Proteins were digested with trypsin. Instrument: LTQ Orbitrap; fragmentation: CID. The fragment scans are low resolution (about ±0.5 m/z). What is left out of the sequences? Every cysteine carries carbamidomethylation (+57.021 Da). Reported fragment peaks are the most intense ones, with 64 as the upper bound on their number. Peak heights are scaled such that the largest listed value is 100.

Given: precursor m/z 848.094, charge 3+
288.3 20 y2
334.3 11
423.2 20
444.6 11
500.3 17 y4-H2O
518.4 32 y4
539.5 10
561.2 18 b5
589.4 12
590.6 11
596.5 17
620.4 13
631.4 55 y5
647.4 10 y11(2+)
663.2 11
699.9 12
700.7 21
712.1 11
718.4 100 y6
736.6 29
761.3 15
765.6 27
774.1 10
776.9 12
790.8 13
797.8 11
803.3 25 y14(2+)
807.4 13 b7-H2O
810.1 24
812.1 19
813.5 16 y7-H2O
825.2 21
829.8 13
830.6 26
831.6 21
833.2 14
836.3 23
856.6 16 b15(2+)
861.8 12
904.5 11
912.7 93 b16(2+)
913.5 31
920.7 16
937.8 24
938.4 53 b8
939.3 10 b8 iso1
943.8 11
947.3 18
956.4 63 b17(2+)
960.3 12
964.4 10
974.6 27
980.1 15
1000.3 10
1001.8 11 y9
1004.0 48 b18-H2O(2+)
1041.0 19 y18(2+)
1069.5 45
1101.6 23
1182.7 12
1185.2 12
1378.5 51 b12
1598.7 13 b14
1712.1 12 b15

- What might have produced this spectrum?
  1) QGFEVTYLPVDEYGLISLDDLR	near certain, 99%

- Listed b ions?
  b5, b8, b12, b14, b15, b16 and b17.

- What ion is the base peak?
  Ion: y6. m/z: 718.4. Corresponds to the last 6 residues (SLDDLR), charge 1+.

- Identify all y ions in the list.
  y2, y4, y5, y6, y9, y11, y14 and y18.

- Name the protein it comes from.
  Cysteine desulfurase IscS (iscS_2, A0A1F2PHD2, Acetobacterium wieringae), residues 113 to 134.